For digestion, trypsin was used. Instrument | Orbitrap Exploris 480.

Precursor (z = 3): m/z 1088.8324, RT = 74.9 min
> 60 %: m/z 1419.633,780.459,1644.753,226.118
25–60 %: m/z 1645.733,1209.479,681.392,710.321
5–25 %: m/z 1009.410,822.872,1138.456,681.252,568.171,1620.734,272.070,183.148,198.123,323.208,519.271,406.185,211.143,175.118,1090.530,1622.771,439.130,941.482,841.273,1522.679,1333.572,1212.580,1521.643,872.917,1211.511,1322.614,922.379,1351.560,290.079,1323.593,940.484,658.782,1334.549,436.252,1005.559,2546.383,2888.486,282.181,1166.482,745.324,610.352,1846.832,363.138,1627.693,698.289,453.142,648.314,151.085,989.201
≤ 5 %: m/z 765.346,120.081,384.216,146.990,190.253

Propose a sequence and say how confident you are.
{"(+42.01)-SC(+57.02)YDLC(+57.02)PPKTSVAVPQPIAESC(+57.02)NELC(+57.02)AR": "99%"}

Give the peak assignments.
175.118 = y1 | 183.148 = int(PI-28) | 198.123 = int(PQ-28) | 211.143 = int(PI) | 226.118 = int(PQ) | 272.070 = b2-18 | 282.181 = int(PIA) | 290.079 = b2 | 323.208 = int(PPK) | 406.185 = y3 | 436.252 = int(PQPI) | 439.130 = int(C(+57.02)YD) | 453.142 = b3 | 519.271 = y4 | 568.171 = b4 | 610.352 = int(PPKTSV) | 648.314 = y5 | 681.252 = b5 | 710.321 = y12^2 | 745.324 = y6-17 | 765.346 = y13-18^2 | 822.872 = y14^2 | 841.273 = b6 | 922.379 = y7 | 1009.410 = y8 | 1138.456 = y9 | 1209.479 = y10 | 1212.580 = y22^2 | 1333.572 = b11-18 | 1334.549 = b11-17 | 1351.560 = b11 | 1419.633 = y12 | 1521.643 = b13 | 1620.734 = b14 | 1627.693 = y14-17 | 1644.753 = y14

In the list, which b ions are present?
b2, b3, b4, b5, b6, b11, b13 and b14.

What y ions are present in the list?
y1, y3, y4, y5, y7, y8, y9, y10, y12, y14 and y22.

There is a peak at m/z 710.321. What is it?
You are looking at y12^2 at m/z 710.321, which corresponds to the last 12 residues (PIAESCNELCAR), charge 2+.

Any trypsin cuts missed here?
1 skipped, after K9.